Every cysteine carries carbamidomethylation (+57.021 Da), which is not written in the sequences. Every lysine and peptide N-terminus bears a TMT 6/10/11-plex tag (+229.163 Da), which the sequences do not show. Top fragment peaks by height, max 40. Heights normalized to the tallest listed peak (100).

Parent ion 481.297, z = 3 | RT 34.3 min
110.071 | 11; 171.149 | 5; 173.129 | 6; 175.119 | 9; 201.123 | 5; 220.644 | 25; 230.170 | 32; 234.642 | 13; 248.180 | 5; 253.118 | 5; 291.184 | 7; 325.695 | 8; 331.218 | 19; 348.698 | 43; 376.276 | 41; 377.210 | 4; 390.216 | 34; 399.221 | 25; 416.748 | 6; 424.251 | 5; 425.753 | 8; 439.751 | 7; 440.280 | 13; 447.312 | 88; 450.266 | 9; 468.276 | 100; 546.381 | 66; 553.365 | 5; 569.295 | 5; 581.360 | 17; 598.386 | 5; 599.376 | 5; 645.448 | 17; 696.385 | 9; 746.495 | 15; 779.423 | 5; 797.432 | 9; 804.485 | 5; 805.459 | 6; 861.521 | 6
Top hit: THIN[Deamidated]TVVAK
Assignment confidence: 99%
Formula: C59[13C]8H114N14[15N]2O18; Backbone bonds with an ion: 8 of 8; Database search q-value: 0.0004; Organism: Mus musculus; Precursor neutral mass: 1440.869 Da; Residues the ladder does not order: none
Fragment matches: H immonium = 110.071; int(TV-CO) = 173.129; int(TV) = 201.123; cleaved tag = 230.170; b2++ = 234.642; b3++ = 291.184; b1+ = 331.218; b4++ = 348.698; y1+ = 376.276; b5-H2O++ = 390.216; b5++ = 399.221; b6-H2O++ = 439.751; a2+ = 440.280; y2+ = 447.312; b2-H2O+ = 450.266; b2+ = 468.276; y3+ = 546.381; a3+ = 553.365; b3+ = 581.360; y4+ = 645.448; b4+ = 696.385; y5+ = 746.495; b5-H2O+ = 779.423; b5+ = 797.432; y6+ = 861.521

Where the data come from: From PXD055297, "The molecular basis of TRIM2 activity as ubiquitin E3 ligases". Species in the dataset: Homo sapiens and Mus musculus. The sample: method: TMT isobaric labelling, high pH reversed-phase fractionation, nanoLC-MS/MS DDA; fraction: fraction 11. Protease for the digest: trypsin. Fragment ions were generated by HCD.